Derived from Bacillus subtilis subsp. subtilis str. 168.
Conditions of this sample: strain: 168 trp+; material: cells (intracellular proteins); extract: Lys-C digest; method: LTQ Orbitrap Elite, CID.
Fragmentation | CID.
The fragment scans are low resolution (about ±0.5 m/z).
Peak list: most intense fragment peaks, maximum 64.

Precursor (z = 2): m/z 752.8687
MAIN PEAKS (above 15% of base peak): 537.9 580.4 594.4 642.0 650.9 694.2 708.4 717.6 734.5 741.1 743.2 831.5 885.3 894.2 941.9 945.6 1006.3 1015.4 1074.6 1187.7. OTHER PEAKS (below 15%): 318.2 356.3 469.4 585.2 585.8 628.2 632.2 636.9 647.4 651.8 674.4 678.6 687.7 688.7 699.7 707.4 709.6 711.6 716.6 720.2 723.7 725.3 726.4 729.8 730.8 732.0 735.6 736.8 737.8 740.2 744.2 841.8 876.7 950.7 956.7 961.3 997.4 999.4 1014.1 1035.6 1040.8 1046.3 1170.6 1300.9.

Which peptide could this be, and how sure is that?
TMEERLANEILDA (confident, 99%)

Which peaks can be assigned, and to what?
* 318.2 = y3
* 674.4 = y6
* 636.9 = y11^2
* 647.4 = b5
* 831.5 = b7
* 945.6 = b8
* 1074.6 = b9
* 537.9 = b9^2
* 1187.7 = b10
* 594.4 = b10^2
* 1300.9 = b11
* 650.9 = b11^2
* 708.4 = b12^2
* 1170.6 = b10-17

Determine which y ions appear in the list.
y3, y6 and y11.